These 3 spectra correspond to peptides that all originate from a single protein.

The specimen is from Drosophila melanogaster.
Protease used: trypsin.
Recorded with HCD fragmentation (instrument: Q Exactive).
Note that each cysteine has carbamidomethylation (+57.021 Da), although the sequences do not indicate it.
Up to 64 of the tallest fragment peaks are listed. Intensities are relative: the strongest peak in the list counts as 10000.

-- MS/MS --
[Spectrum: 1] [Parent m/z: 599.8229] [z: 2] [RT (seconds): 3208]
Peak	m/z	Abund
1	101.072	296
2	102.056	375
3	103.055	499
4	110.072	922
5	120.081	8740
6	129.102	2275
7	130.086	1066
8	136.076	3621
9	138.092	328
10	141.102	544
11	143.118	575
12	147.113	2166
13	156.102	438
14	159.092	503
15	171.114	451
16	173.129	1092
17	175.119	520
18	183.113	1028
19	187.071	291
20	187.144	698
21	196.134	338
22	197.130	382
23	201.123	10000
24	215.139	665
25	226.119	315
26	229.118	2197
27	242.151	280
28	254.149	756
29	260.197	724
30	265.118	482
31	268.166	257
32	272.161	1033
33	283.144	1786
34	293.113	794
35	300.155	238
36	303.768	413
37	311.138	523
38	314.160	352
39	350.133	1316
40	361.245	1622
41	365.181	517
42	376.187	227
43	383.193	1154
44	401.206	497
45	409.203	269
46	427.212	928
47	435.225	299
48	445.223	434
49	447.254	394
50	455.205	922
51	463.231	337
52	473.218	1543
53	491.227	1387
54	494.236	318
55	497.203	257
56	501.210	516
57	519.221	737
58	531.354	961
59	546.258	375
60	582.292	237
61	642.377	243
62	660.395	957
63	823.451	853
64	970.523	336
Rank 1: DLFYEGITIK (99%)
Identified fragments:
- 147.11: y1
- 260.20: y2
- 361.25: y3
- 531.35: y5
- 660.40: y6
- 823.45: y7
- 970.52: y8
- 229.12: b2
- 376.19: b3
- 129.10: y1-H2O
- 130.09: y1-NH3
- 642.38: y6-H2O
- 201.12: a2
- 143.12: internal GI-CO
- 171.11: internal GI
- 187.07: internal EG
- 187.14: internal IT-CO
- 197.13: internal IT-H2O
- 215.14: internal IT
- 254.15: internal GIT-H2O
- 265.12: internal YE-CO
- 272.16: internal GIT
- 283.14: internal FY-CO
- 293.11: internal YE
- 300.16: internal EGI
- 311.14: internal FY
- 350.13: internal YEG
- 401.21: internal EGIT
- 497.20: internal FYEG
- 102.06: immonium E
- 120.08: immonium F
- 136.08: immonium Y

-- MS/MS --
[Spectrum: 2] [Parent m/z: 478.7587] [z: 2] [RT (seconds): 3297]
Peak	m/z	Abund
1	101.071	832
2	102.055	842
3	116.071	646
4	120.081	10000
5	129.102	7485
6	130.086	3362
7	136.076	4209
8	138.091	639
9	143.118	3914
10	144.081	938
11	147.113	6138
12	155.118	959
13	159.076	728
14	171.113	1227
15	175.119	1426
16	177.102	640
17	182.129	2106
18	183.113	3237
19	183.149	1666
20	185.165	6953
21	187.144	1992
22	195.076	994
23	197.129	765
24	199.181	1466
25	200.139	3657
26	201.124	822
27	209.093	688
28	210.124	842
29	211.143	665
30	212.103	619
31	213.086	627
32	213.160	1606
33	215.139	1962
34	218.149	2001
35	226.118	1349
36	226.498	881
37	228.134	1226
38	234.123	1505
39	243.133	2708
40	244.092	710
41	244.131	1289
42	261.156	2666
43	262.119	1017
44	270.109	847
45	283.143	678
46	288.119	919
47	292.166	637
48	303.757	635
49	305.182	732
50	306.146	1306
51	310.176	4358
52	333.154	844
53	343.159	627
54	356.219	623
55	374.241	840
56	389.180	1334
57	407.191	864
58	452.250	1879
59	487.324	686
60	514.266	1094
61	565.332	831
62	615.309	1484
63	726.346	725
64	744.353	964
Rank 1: VLETGFYK (99%)
Identified fragments:
- 147.11: y1
- 310.18: y2
- 514.27: y4
- 615.31: y5
- 744.35: y6
- 213.16: b2
- 129.10: y1-H2O
- 130.09: y1-NH3
- 292.17: y2-H2O
- 726.35: y6-H2O
- 185.17: a2
- 270.11: internal ETG-H2O
- 288.12: internal ETG
- 306.15: internal TGF
- 102.06: immonium E
- 120.08: immonium F
- 136.08: immonium Y

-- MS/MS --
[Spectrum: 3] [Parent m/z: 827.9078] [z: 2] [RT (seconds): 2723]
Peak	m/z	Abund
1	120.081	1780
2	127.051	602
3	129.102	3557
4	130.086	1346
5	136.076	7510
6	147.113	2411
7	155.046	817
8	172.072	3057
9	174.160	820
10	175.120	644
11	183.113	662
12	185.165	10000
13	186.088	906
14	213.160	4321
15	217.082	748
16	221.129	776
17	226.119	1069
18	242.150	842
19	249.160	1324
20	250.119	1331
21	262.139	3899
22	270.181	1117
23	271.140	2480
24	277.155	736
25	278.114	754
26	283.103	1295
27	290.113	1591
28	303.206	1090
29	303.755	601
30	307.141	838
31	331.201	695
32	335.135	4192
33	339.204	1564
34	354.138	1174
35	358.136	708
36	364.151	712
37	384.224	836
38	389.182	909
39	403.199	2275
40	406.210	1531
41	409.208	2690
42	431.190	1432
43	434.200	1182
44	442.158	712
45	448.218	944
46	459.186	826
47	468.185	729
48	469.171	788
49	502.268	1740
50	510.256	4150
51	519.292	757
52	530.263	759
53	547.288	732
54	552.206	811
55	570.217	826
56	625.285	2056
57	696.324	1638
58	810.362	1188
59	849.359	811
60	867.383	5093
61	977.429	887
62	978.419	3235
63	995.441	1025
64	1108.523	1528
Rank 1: IVGNYLQGNADTFDK (99%)
Identified fragments:
- 147.11: y1
- 262.14: y2
- 409.21: y3
- 510.26: y4
- 625.29: y5
- 696.32: y6
- 810.36: y7
- 867.38: y8
- 434.20: y8^2
- 995.44: y9
- 1108.52: y10
- 213.16: b2
- 270.18: b3
- 384.22: b4
- 547.29: b5
- 129.10: y1-H2O
- 130.09: y1-NH3
- 977.43: y9-H2O
- 978.42: y9-NH3
- 530.26: b5-NH3
- 185.17: a2
- 519.29: a5
- 172.07: internal GN
- 186.09: internal QG
- 217.08: internal DT
- 242.15: internal LQ
- 249.16: internal YL-CO
- 250.12: internal NY-CO
- 271.14: internal VGN
- 277.16: internal YL
- 278.11: internal NY
- 335.14: internal GNY
- 358.14: internal GNAD
- 364.15: internal DTF
- 448.22: internal GNYL
- 120.08: immonium F
- 136.08: immonium Y

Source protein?
Larval serum protein 1 gamma chain (Lsp1gamma, P11997).

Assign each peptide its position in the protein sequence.
VLETGFYK (400-407), IVGNYLQGNADTFDK (424-438), DLFYEGITIK (504-513).

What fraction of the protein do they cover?
33 of 772 residues (4%).